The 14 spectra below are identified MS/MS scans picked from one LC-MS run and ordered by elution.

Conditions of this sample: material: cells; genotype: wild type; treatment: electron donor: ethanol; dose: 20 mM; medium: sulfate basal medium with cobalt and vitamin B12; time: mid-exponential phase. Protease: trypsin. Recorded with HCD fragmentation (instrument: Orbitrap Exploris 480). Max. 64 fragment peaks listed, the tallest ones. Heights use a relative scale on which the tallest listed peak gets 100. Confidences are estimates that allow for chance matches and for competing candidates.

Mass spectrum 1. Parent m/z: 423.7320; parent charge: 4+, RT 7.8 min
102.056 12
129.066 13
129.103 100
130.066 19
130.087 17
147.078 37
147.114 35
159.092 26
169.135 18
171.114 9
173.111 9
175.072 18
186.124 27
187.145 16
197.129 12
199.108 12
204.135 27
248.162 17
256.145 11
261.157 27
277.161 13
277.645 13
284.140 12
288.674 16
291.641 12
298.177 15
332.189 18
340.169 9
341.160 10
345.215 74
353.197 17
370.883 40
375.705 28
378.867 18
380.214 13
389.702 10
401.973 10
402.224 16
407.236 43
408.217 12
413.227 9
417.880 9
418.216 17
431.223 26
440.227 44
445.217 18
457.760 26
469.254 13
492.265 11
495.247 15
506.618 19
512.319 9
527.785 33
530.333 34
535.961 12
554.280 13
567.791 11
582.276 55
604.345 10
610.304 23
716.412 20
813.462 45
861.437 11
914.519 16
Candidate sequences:
* SSGGRHPVTPWGKPTK - confident
Measured neutral mass: 1690.899 Da
Fragment matches:
102.056 12 n/a
129.066 13 n/a
129.103 100 y1-H2O
130.066 19 n/a
130.087 17 y1-NH3
147.078 37 a2
147.114 35 y1
159.092 26 imm(W)
169.135 18 internal-PV-CO
171.114 9 internal-TP-CO
173.111 9 y3++
175.072 18 b2
186.124 27 internal-GK
187.145 16 n/a
197.129 12 internal-PV
199.108 12 internal-TP
204.135 27 n/a
248.162 17 y2
256.145 11 internal-PW-CO
261.157 27 n/a
277.161 13 n/a
277.645 13 n/a
284.140 12 internal-PW
288.674 16 n/a
291.641 12 b6++
298.177 15 internal-PVT
332.189 18 n/a
340.169 9 b7++
341.160 10 internal-PWG
345.215 74 y3
353.197 17 n/a
370.883 40 y10+++
375.705 28 n/a
378.867 18 n/a
380.214 13 y14++++
389.702 10 b8++
401.973 10 y15++++
402.224 16 y15++++ isotope
407.236 43 y7++
408.217 12 n/a
413.227 9 n/a
417.880 9 n/a
418.216 17 n/a
431.223 26 b9-H2O++
440.227 44 b9++
445.217 18 b5
457.760 26 y8++
469.254 13 internal-PWGK
492.265 11 n/a
495.247 15 n/a
506.618 19 y14+++
512.319 9 y5-H2O
527.785 33 n/a
530.333 34 y5
535.961 12 n/a
554.280 13 a6
567.791 11 n/a
582.276 55 b6
604.345 10 n/a
610.304 23 b12++
716.412 20 y6
813.462 45 y7
861.437 11 b9-H2O
914.519 16 y8

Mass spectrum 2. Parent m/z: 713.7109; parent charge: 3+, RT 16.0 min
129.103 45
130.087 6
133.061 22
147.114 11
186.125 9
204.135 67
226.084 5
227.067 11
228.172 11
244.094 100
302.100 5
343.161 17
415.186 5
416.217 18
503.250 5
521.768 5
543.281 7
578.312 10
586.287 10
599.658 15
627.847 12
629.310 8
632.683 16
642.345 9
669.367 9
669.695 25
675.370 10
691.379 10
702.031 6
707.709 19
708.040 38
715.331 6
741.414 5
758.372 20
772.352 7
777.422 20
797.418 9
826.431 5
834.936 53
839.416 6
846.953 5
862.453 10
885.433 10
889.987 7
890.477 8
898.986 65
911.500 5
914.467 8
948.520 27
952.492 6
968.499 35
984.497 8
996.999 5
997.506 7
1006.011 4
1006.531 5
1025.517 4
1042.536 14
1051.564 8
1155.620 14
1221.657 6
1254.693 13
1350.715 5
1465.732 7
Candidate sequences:
* DQVKDEGIVIQRPGTSPDGK - confident
Measured neutral mass: 2138.111 Da
Fragment matches:
129.103 45 y1-H2O
130.087 6 y1-NH3
133.061 22 n/a
147.114 11 y1
186.125 9 y2-H2O
204.135 67 y2
226.084 5 b2-H2O
227.067 11 b2-NH3
228.172 11 internal-VK
244.094 100 b2
302.100 5 internal-DEG
343.161 17 b3
415.186 5 internal-DEGI
416.217 18 y4
503.250 5 y5
521.768 5 y10++
543.281 7 n/a
578.312 10 y11++
586.287 10 b5
599.658 15 y17+++
627.847 12 y12++
629.310 8 n/a
632.683 16 y18+++
642.345 9 n/a
669.367 9 n/a
669.695 25 n/a
675.370 10 y19+++
691.379 10 b12++
702.031 6 n/a
707.709 19 parent-H2O+++
708.040 38 parent-NH3+++
715.331 6 b6
741.414 5 n/a
758.372 20 y8
772.352 7 b7
777.422 20 y15++
797.418 9 n/a
826.431 5 y16-NH3++
834.936 53 y16++
839.416 6 n/a
846.953 5 n/a
862.453 10 b16++
885.433 10 b8
889.987 7 y17-H2O++
890.477 8 y17-NH3++
898.986 65 y17++
911.500 5 n/a
914.467 8 y9
948.520 27 y18++
952.492 6 n/a
968.499 35 b18++
984.497 8 b9
996.999 5 b19++
997.506 7 b19++ isotope
1006.011 4 n/a
1006.531 5 n/a
1025.517 4 y10-NH3
1042.536 14 y10
1051.564 8 n/a
1155.620 14 y11
1221.657 6 n/a
1254.693 13 y12
1350.715 5 n/a
1465.732 7 n/a

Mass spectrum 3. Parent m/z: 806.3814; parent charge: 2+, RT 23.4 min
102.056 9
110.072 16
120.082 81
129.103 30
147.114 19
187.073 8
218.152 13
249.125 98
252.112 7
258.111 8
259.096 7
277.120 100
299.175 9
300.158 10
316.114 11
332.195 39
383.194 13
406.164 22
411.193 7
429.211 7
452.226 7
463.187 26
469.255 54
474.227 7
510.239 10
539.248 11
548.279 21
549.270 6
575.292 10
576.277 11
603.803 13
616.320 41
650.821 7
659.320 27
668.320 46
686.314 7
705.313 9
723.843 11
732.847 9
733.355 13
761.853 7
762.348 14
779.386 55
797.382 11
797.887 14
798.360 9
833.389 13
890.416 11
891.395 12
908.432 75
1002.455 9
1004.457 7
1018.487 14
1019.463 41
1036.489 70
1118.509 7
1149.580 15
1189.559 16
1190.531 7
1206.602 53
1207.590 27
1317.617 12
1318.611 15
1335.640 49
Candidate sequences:
* FEEGLQEYFHNAK - confident
Measured neutral mass: 1610.748 Da
Fragment matches:
102.056 9 imm(E)
110.072 16 imm(H)
120.082 81 imm(F)
129.103 30 y1-H2O
147.114 19 y1
187.073 8 internal-EG
218.152 13 y2
249.125 98 a2
252.112 7 internal-HN
258.111 8 internal-QE
259.096 7 internal-EE
277.120 100 b2
299.175 9 internal-GLQ
300.158 10 internal-EGL
316.114 11 internal-EEG
332.195 39 y3
383.194 13 n/a
406.164 22 b3
411.193 7 n/a
429.211 7 n/a
452.226 7 y4-NH3
463.187 26 b4
469.255 54 y4
474.227 7 n/a
510.239 10 y8-NH3++
539.248 11 n/a
548.279 21 n/a
549.270 6 n/a
575.292 10 y9++
576.277 11 n/a
603.803 13 y10++
616.320 41 y5
650.821 7 n/a
659.320 27 y11-H2O++
668.320 46 y11++
686.314 7 b6-H2O
705.313 9 n/a
723.843 11 y12-H2O++
732.847 9 y12++
733.355 13 y12++ isotope
761.853 7 n/a
762.348 14 n/a
779.386 55 y6
797.382 11 parent-H2O++
797.887 14 parent-H2O++ isotope
798.360 9 n/a
833.389 13 n/a
890.416 11 y7-H2O
891.395 12 n/a
908.432 75 y7
1002.455 9 n/a
1004.457 7 n/a
1018.487 14 y8-H2O
1019.463 41 y8-NH3
1036.489 70 y8
1118.509 7 n/a
1149.580 15 y9
1189.559 16 n/a
1190.531 7 n/a
1206.602 53 y10
1207.590 27 n/a
1317.617 12 n/a
1318.611 15 y11-NH3
1335.640 49 y11

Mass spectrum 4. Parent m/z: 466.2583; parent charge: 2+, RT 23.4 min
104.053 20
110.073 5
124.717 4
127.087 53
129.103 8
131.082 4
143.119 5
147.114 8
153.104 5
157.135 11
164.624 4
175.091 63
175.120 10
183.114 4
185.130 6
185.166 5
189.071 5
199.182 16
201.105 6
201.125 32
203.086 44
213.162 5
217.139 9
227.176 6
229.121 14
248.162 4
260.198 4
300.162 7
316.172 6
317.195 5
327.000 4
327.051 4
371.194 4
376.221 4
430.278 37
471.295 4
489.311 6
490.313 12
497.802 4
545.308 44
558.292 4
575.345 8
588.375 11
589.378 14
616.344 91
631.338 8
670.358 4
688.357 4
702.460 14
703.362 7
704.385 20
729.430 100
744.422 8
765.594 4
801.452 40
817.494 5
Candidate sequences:
* AMLADLAAR - confident
Measured neutral mass: 930.502 Da
Fragment matches:
104.053 20 imm(M)
110.073 5 n/a
124.717 4 n/a
127.087 53 n/a
129.103 8 n/a
131.082 4 n/a
143.119 5 n/a
147.114 8 n/a
153.104 5 n/a
157.135 11 internal-LA-CO
164.624 4 n/a
175.091 63 a2
175.120 10 y1
183.114 4 n/a
185.130 6 internal-LA
185.166 5 n/a
189.071 5 n/a
199.182 16 n/a
201.105 6 n/a
201.125 32 internal-DL-CO
203.086 44 b2
213.162 5 n/a
217.139 9 n/a
227.176 6 n/a
229.121 14 internal-DL
248.162 4 n/a
260.198 4 n/a
300.162 7 y6-NH3++
316.172 6 b3
317.195 5 y3
327.000 4 n/a
327.051 4 n/a
371.194 4 internal-ADLA
376.221 4 n/a
430.278 37 y4
471.295 4 n/a
489.311 6 n/a
490.313 12 n/a
497.802 4 n/a
545.308 44 y5
558.292 4 n/a
575.345 8 n/a
588.375 11 n/a
589.378 14 n/a
616.344 91 y6
631.338 8 n/a
670.358 4 n/a
688.357 4 n/a
702.460 14 n/a
703.362 7 n/a
704.385 20 n/a
729.430 100 y7
744.422 8 n/a
765.594 4 n/a
801.452 40 n/a
817.494 5 n/a

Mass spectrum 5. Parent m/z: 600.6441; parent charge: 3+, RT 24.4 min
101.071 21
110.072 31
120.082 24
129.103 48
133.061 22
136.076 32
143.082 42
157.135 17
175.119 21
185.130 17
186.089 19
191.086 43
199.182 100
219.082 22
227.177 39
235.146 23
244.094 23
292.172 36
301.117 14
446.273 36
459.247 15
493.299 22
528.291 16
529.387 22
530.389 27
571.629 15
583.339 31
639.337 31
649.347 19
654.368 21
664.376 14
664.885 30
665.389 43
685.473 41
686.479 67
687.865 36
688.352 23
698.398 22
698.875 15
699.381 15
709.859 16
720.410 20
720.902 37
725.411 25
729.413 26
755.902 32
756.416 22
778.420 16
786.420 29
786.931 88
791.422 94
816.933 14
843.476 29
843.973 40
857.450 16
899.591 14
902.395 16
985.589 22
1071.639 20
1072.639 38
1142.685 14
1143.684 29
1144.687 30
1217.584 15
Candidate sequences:
* SMANVGRDLMAAHGLTR - confident
Measured neutral mass: 1798.910 Da
Fragment matches:
101.071 21 n/a
110.072 31 imm(H)
120.082 24 n/a
129.103 48 n/a
133.061 22 n/a
136.076 32 n/a
143.082 42 n/a
157.135 17 n/a
175.119 21 y1
185.130 17 n/a
186.089 19 n/a
191.086 43 a2
199.182 100 n/a
219.082 22 b2
227.177 39 n/a
235.146 23 n/a
244.094 23 n/a
292.172 36 y5++
301.117 14 n/a
446.273 36 y4
459.247 15 n/a
493.299 22 n/a
528.291 16 n/a
529.387 22 n/a
530.389 27 n/a
571.629 15 y16+++
583.339 31 y5
639.337 31 n/a
649.347 19 y12++
654.368 21 y6
664.376 14 n/a
664.885 30 n/a
665.389 43 n/a
685.473 41 n/a
686.479 67 n/a
687.865 36 n/a
688.352 23 n/a
698.398 22 n/a
698.875 15 y13++
699.381 15 y13++ isotope
709.859 16 n/a
720.410 20 n/a
720.902 37 n/a
725.411 25 y7
729.413 26 n/a
755.902 32 y14++
756.416 22 n/a
778.420 16 n/a
786.420 29 n/a
786.931 88 n/a
791.422 94 y15++
816.933 14 n/a
843.476 29 n/a
843.973 40 n/a
857.450 16 n/a
899.591 14 n/a
902.395 16 n/a
985.589 22 n/a
1071.639 20 n/a
1072.639 38 n/a
1142.685 14 n/a
1143.684 29 n/a
1144.687 30 n/a
1217.584 15 b12

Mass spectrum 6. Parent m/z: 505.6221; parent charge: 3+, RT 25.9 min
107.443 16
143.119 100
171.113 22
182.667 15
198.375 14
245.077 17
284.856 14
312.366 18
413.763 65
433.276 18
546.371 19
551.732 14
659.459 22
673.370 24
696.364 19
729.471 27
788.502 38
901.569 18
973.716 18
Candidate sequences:
* GLDEAQLELLSKAK - fairly confident
Measured neutral mass: 1513.844 Da
Fragment matches:
107.443 16 n/a
143.119 100 a2
171.113 22 b2
182.667 15 n/a
198.375 14 n/a
245.077 17 internal-DE
284.856 14 n/a
312.366 18 n/a
413.763 65 n/a
433.276 18 y4
546.371 19 y5
551.732 14 n/a
659.459 22 n/a
673.370 24 n/a
696.364 19 n/a
729.471 27 n/a
788.502 38 y7
901.569 18 y8
973.716 18 n/a

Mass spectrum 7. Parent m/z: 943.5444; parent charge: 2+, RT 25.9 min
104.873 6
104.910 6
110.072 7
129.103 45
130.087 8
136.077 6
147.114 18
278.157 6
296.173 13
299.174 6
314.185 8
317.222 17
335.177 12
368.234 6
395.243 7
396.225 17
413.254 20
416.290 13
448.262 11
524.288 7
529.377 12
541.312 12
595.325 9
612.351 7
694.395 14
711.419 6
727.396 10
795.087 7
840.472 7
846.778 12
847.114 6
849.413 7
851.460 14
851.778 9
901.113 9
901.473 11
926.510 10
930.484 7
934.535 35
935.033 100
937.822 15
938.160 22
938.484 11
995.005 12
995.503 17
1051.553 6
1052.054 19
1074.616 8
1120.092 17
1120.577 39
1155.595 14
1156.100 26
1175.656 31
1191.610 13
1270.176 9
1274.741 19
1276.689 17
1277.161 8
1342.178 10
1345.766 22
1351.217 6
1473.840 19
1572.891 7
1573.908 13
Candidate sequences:
* QGKVQAVTTDESILVGIK - confident
Measured neutral mass: 1885.074 Da
Fragment matches:
104.873 6 n/a
104.910 6 n/a
110.072 7 n/a
129.103 45 y1-H2O
130.087 8 y1-NH3
136.077 6 n/a
147.114 18 y1
278.157 6 n/a
296.173 13 b3-H2O
299.174 6 internal-VQA
314.185 8 b3
317.222 17 y3
335.177 12 n/a
368.234 6 n/a
395.243 7 b4-H2O
396.225 17 b4-NH3
413.254 20 b4
416.290 13 y4
448.262 11 b9-H2O++
524.288 7 b5-NH3
529.377 12 y5
541.312 12 b5
595.325 9 b6-NH3
612.351 7 b6
694.395 14 b7-NH3
711.419 6 b7
727.396 10 b14-NH3++
795.087 7 n/a
840.472 7 n/a
846.778 12 n/a
847.114 6 n/a
849.413 7 n/a
851.460 14 n/a
851.778 9 n/a
901.113 9 n/a
901.473 11 n/a
926.510 10 n/a
930.484 7 n/a
934.535 35 parent-H2O++
935.033 100 parent-NH3++
937.822 15 n/a
938.160 22 n/a
938.484 11 n/a
995.005 12 n/a
995.503 17 n/a
1051.553 6 n/a
1052.054 19 n/a
1074.616 8 y10
1120.092 17 n/a
1120.577 39 n/a
1155.595 14 n/a
1156.100 26 n/a
1175.656 31 y11
1191.610 13 n/a
1270.176 9 n/a
1274.741 19 y12
1276.689 17 n/a
1277.161 8 n/a
1342.178 10 n/a
1345.766 22 y13
1351.217 6 n/a
1473.840 19 y14
1572.891 7 y15
1573.908 13 n/a

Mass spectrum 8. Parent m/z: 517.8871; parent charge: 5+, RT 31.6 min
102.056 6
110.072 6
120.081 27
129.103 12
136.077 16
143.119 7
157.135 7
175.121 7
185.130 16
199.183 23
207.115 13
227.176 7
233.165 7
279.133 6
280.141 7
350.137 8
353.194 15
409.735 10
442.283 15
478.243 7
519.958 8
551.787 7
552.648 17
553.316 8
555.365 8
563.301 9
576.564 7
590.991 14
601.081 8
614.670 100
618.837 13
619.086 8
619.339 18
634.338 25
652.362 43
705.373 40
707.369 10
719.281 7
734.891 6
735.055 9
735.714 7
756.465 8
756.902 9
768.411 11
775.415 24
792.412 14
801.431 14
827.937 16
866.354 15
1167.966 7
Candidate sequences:
* IAVVNKLDRPGADFEAALAAMREK - fairly confident
Measured neutral mass: 2584.399 Da
Fragment matches:
102.056 6 imm(E)
110.072 6 n/a
120.081 27 imm(F)
129.103 12 y1-H2O
136.077 16 n/a
143.119 7 n/a
157.135 7 a2
175.121 7 n/a
185.130 16 b2
199.183 23 n/a
207.115 13 n/a
227.176 7 n/a
233.165 7 n/a
279.133 6 n/a
280.141 7 n/a
350.137 8 n/a
353.194 15 y6++
409.735 10 y7++
442.283 15 n/a
478.243 7 n/a
519.958 8 n/a
551.787 7 n/a
552.648 17 n/a
553.316 8 n/a
555.365 8 n/a
563.301 9 y4
576.564 7 n/a
590.991 14 n/a
601.081 8 n/a
614.670 100 n/a
618.837 13 n/a
619.086 8 n/a
619.339 18 n/a
634.338 25 y5
652.362 43 n/a
705.373 40 y6
707.369 10 n/a
719.281 7 n/a
734.891 6 n/a
735.055 9 y20+++
735.714 7 n/a
756.465 8 n/a
756.902 9 n/a
768.411 11 n/a
775.415 24 n/a
792.412 14 n/a
801.431 14 y7-NH3
827.937 16 n/a
866.354 15 n/a
1167.966 7 n/a

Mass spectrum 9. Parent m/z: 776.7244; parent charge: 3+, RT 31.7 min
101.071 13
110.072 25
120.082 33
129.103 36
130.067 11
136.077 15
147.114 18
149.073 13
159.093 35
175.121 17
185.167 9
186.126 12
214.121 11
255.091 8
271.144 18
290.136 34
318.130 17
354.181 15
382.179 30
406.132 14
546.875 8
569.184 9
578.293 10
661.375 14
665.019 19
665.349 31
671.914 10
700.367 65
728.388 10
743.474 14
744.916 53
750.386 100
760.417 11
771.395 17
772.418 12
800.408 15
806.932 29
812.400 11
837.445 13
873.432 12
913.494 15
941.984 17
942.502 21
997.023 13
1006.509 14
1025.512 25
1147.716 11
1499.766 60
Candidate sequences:
* WMQGGGVIPTYLSTHPGLEER - fairly confident
Measured neutral mass: 2327.151 Da
Fragment matches:
101.071 13 imm(Q)
110.072 25 imm(H)
120.082 33 n/a
129.103 36 n/a
130.067 11 n/a
136.077 15 imm(Y)
147.114 18 n/a
149.073 13 n/a
159.093 35 imm(W)
175.121 17 y1
185.167 9 n/a
186.126 12 n/a
214.121 11 internal-GGV
255.091 8 n/a
271.144 18 internal-GGGV
290.136 34 a2
318.130 17 b2
354.181 15 n/a
382.179 30 n/a
406.132 14 n/a
546.875 8 n/a
569.184 9 n/a
578.293 10 n/a
661.375 14 n/a
665.019 19 n/a
665.349 31 n/a
671.914 10 n/a
700.367 65 y6
728.388 10 n/a
743.474 14 n/a
744.916 53 n/a
750.386 100 y13++
760.417 11 n/a
771.395 17 n/a
772.418 12 n/a
800.408 15 n/a
806.932 29 y14++
812.400 11 n/a
837.445 13 n/a
873.432 12 n/a
913.494 15 n/a
941.984 17 n/a
942.502 21 n/a
997.023 13 y19-H2O++
1006.509 14 n/a
1025.512 25 y9
1147.716 11 n/a
1499.766 60 y13

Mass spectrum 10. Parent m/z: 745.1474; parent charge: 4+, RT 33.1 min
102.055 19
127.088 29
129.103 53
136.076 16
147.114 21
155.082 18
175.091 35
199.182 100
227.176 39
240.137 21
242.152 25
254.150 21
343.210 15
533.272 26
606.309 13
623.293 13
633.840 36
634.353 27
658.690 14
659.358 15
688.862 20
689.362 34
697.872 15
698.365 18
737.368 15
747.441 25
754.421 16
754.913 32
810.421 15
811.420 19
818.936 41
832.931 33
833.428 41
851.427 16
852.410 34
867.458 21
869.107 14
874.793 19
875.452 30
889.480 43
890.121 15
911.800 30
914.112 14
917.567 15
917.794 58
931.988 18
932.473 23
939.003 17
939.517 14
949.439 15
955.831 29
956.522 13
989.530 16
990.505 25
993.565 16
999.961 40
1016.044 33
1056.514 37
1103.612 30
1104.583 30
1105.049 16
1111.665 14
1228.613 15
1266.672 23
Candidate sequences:
* LLEASQKEVDDIEIQYGEGIITRTEK - fairly confident
Measured neutral mass: 2976.560 Da
Fragment matches:
102.055 19 imm(E)
127.088 29 n/a
129.103 53 y1-H2O
136.076 16 imm(Y)
147.114 21 y1
155.082 18 n/a
175.091 35 n/a
199.182 100 a2
227.176 39 b2
240.137 21 n/a
242.152 25 n/a
254.150 21 n/a
343.210 15 n/a
533.272 26 n/a
606.309 13 n/a
623.293 13 n/a
633.840 36 y11++
634.353 27 y5
658.690 14 n/a
659.358 15 n/a
688.862 20 y12-H2O++
689.362 34 y12-NH3++
697.872 15 y12++
698.365 18 n/a
737.368 15 n/a
747.441 25 y6
754.421 16 y13++
754.913 32 n/a
810.421 15 y14-NH3++
811.420 19 n/a
818.936 41 y14++
832.931 33 n/a
833.428 41 n/a
851.427 16 n/a
852.410 34 n/a
867.458 21 n/a
869.107 14 n/a
874.793 19 y23+++
875.452 30 n/a
889.480 43 n/a
890.121 15 n/a
911.800 30 n/a
914.112 14 n/a
917.567 15 n/a
917.794 58 y24+++
931.988 18 n/a
932.473 23 n/a
939.003 17 n/a
939.517 14 n/a
949.439 15 n/a
955.831 29 n/a
956.522 13 n/a
989.530 16 n/a
990.505 25 y17++
993.565 16 n/a
999.961 40 n/a
1016.044 33 n/a
1056.514 37 n/a
1103.612 30 y10
1104.583 30 n/a
1105.049 16 n/a
1111.665 14 n/a
1228.613 15 b11
1266.672 23 y11

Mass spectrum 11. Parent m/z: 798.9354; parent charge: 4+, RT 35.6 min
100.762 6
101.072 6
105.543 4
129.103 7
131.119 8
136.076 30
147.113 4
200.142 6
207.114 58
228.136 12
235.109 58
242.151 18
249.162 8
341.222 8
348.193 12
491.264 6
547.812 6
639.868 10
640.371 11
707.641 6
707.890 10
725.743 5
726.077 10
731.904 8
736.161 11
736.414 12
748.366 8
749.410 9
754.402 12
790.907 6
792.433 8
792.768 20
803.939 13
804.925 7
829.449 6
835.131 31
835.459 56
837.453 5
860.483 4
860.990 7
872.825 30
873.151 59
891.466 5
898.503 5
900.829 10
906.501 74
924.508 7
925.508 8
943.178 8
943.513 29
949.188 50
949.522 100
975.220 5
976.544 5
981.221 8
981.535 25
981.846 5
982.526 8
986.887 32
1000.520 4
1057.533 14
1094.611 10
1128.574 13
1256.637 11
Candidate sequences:
* AYLQTLQEAARVEIVNDAILGPRPAQGGGGK - confident
Measured neutral mass: 3191.712 Da
Fragment matches:
100.762 6 n/a
101.072 6 imm(Q)
105.543 4 n/a
129.103 7 y1-H2O
131.119 8 n/a
136.076 30 imm(Y)
147.113 4 y1
200.142 6 n/a
207.114 58 a2
228.136 12 n/a
235.109 58 b2
242.151 18 internal-LQ
249.162 8 n/a
341.222 8 n/a
348.193 12 b3
491.264 6 y11++
547.812 6 y12++
639.868 10 y14++
640.371 11 y14++ isotope
707.641 6 n/a
707.890 10 n/a
725.743 5 y22+++
726.077 10 y22+++ isotope
731.904 8 n/a
736.161 11 n/a
736.414 12 n/a
748.366 8 n/a
749.410 9 y23+++
754.402 12 y16++
790.907 6 n/a
792.433 8 y24+++
792.768 20 y24+++ isotope
803.939 13 y17++
804.925 7 n/a
829.449 6 n/a
835.131 31 y25+++
835.459 56 y25+++ isotope
837.453 5 n/a
860.483 4 y18++
860.990 7 y18++ isotope
872.825 30 y26+++
873.151 59 n/a
891.466 5 n/a
898.503 5 n/a
900.829 10 n/a
906.501 74 y27+++
924.508 7 y10
925.508 8 y10 isotope
943.178 8 n/a
943.513 29 n/a
949.188 50 y28+++
949.522 100 y28+++ isotope
975.220 5 n/a
976.544 5 n/a
981.221 8 n/a
981.535 25 y11
981.846 5 n/a
982.526 8 n/a
986.887 32 y29+++
1000.520 4 b9-H2O
1057.533 14 n/a
1094.611 10 y12
1128.574 13 n/a
1256.637 11 n/a

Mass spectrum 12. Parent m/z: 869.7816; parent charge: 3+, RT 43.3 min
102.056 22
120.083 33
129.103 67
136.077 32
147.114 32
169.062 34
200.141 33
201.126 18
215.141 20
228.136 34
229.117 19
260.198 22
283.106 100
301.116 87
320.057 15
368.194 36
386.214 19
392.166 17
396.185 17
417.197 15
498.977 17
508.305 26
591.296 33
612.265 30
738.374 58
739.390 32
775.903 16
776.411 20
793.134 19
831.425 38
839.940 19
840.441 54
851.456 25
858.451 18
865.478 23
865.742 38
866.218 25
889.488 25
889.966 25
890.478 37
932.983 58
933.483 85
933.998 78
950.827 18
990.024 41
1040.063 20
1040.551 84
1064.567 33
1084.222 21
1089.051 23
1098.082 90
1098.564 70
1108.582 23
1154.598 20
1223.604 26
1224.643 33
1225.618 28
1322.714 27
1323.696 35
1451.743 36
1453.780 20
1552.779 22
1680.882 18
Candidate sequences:
* EGNLDTLSVQVEVDEKIFSDEIK - confident
Measured neutral mass: 2606.323 Da
Fragment matches:
102.056 22 a1
120.083 33 imm(F)
129.103 67 y1-H2O
136.077 32 n/a
147.114 32 y1
169.062 34 b2-H2O
200.141 33 n/a
201.126 18 n/a
215.141 20 n/a
228.136 34 n/a
229.117 19 n/a
260.198 22 y2
283.106 100 b3-H2O
301.116 87 b3
320.057 15 n/a
368.194 36 n/a
386.214 19 n/a
392.166 17 n/a
396.185 17 b4-H2O
417.197 15 internal-DTLS
498.977 17 n/a
508.305 26 n/a
591.296 33 y5
612.265 30 b6-H2O
738.374 58 y6
739.390 32 n/a
775.903 16 y13++
776.411 20 y13++ isotope
793.134 19 n/a
831.425 38 y14-NH3++
839.940 19 y14++
840.441 54 n/a
851.456 25 y7
858.451 18 n/a
865.478 23 n/a
865.742 38 n/a
866.218 25 n/a
889.488 25 n/a
889.966 25 n/a
890.478 37 n/a
932.983 58 y16++
933.483 85 y16++ isotope
933.998 78 n/a
950.827 18 n/a
990.024 41 n/a
1040.063 20 y18++
1040.551 84 n/a
1064.567 33 n/a
1084.222 21 n/a
1089.051 23 y19-NH3++
1098.082 90 n/a
1098.564 70 n/a
1108.582 23 y9
1154.598 20 n/a
1223.604 26 y10
1224.643 33 n/a
1225.618 28 n/a
1322.714 27 n/a
1323.696 35 n/a
1451.743 36 y12
1453.780 20 n/a
1552.779 22 n/a
1680.882 18 n/a

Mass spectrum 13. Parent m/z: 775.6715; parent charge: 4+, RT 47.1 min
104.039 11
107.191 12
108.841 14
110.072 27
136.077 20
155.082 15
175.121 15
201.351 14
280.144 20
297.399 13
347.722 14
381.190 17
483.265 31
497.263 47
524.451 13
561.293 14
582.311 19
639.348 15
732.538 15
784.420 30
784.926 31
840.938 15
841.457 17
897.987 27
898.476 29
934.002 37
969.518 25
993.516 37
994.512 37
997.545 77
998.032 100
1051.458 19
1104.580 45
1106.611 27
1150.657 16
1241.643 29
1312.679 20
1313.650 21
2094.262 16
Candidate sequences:
* AAHTIKGDAGAIGAANLAALAHGAESVLELMR - fairly confident
Measured neutral mass: 3098.657 Da
Fragment matches:
104.039 11 n/a
107.191 12 n/a
108.841 14 n/a
110.072 27 imm(H)
136.077 20 n/a
155.082 15 n/a
175.121 15 y1
201.351 14 n/a
280.144 20 b3
297.399 13 n/a
347.722 14 n/a
381.190 17 b4
483.265 31 n/a
497.263 47 b11++
524.451 13 n/a
561.293 14 n/a
582.311 19 b13++
639.348 15 n/a
732.538 15 n/a
784.420 30 y15++
784.926 31 y15++ isotope
840.938 15 n/a
841.457 17 n/a
897.987 27 y17++
898.476 29 n/a
934.002 37 n/a
969.518 25 n/a
993.516 37 b11
994.512 37 b11 isotope
997.545 77 y20++
998.032 100 n/a
1051.458 19 n/a
1104.580 45 y10
1106.611 27 b12
1150.657 16 n/a
1241.643 29 y11
1312.679 20 y12
1313.650 21 n/a
2094.262 16 n/a

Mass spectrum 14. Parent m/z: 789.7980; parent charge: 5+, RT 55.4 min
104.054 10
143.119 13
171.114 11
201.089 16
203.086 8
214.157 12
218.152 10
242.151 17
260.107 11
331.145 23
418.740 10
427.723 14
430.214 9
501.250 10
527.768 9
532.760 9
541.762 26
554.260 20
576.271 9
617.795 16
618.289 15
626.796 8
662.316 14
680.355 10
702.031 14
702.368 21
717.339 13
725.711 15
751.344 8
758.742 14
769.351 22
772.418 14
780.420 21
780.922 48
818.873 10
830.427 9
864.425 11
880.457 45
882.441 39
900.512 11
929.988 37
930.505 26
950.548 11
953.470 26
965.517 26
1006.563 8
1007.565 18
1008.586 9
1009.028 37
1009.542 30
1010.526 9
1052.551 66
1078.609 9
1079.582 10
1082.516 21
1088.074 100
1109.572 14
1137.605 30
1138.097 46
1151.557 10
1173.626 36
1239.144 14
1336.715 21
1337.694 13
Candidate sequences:
* STDHINTIAESTAGAMAVASSAVTDLAHLASDLKTSMTR - fairly confident
Measured neutral mass: 3943.954 Da
Fragment matches:
104.054 10 imm(M)
143.119 13 internal-AV-CO
171.114 11 internal-AV
201.089 16 internal-AE
203.086 8 internal-AM
214.157 12 n/a
218.152 10 n/a
242.151 17 internal-AVA
260.107 11 internal-GAM
331.145 23 internal-AGAM
418.740 10 y7++
427.723 14 n/a
430.214 9 n/a
501.250 10 n/a
527.768 9 n/a
532.760 9 b10-H2O++
541.762 26 b10++
554.260 20 b5
576.271 9 b11-H2O++
617.795 16 n/a
618.289 15 n/a
626.796 8 b12-H2O++
662.316 14 b13-H2O++
680.355 10 y12++
702.031 14 y20+++
702.368 21 y20+++ isotope
717.339 13 n/a
725.711 15 y21+++
751.344 8 b7-H2O
758.742 14 y22+++
769.351 22 b7
772.418 14 y14++
780.420 21 n/a
780.922 48 n/a
818.873 10 n/a
830.427 9 n/a
864.425 11 b8-H2O
880.457 45 y16++
882.441 39 b8
900.512 11 n/a
929.988 37 y17++
930.505 26 n/a
950.548 11 n/a
953.470 26 b9
965.517 26 y18++
1006.563 8 n/a
1007.565 18 n/a
1008.586 9 n/a
1009.028 37 y19++
1009.542 30 n/a
1010.526 9 n/a
1052.551 66 y20++
1078.609 9 n/a
1079.582 10 n/a
1082.516 21 b10
1088.074 100 y21++
1109.572 14 y10
1137.605 30 y22++
1138.097 46 n/a
1151.557 10 b11-H2O
1173.626 36 n/a
1239.144 14 n/a
1336.715 21 n/a
1337.694 13 n/a